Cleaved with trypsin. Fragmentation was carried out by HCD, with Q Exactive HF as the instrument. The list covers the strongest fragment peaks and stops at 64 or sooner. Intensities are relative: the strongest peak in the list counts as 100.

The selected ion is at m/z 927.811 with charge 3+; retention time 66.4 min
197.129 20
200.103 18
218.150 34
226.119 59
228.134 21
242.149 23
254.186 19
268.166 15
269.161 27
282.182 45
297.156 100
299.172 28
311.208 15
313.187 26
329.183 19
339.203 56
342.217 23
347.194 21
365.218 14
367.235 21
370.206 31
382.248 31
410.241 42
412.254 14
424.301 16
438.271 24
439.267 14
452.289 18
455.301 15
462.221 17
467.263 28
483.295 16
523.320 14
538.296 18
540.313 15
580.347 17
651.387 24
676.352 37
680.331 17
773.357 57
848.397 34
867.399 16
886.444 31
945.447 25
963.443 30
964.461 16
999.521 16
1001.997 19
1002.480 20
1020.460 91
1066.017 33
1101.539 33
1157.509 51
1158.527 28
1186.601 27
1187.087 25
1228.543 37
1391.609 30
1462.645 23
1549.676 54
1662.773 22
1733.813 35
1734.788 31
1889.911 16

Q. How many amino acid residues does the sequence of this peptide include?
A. Residues: 30.

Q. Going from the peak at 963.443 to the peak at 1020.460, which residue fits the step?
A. The gap comes to 57.017. The residue that fits is glycine (G), residue mass 57.021.

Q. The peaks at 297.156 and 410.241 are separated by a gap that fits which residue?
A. That is a gap of 113.085, so it matches leucine or isoleucine (L/I) (residue mass 113.084).

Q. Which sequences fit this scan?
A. GAPAIGLAGALGVALSAYAHGDGDTLDEAK
Certainty: 99%

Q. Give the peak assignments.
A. 200.10 [int(AGA)], 218.15 [y2+], 226.12 [b3+], 228.13 [int(GVA)], 242.15 [int(AIG)], 269.16 [a4+], 282.18 [int(PAI)], 297.16 [b4+], 299.17 [int(GLAG)], 313.19 [int(LAGA)], 329.18 [y3-H2O+], 339.20 [int(PAIG)], 347.19 [y3+], 382.25 [a5+], 410.24 [b5+], 439.27 [a6+], 452.29 [int(PAIGL)], 462.22 [y4+], 467.26 [b6+], 580.35 [b7+], 651.39 [b8+], 676.35 [y6+], 773.36 [y7-H2O+], 848.40 [y8+], 867.40 [y17++], 945.45 [y19++], 963.44 [y9+], 1002.00 [y20++], 1020.46 [y10+], 1066.02 [y22++], 1101.54 [y23++], 1157.51 [y11+], 1186.60 [y25++], 1228.54 [y12+], 1391.61 [y13+], 1462.65 [y14+], 1549.68 [y15+], 1662.77 [y16+], 1733.81 [y17+], 1889.91 [y19+]

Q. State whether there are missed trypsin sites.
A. Missed sites: 0.

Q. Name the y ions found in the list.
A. y2, y3, y4, y6, y8, y9, y10, y11, y12, y13, y14, y15, y16, y17, y19, y20, y22, y23 and y25.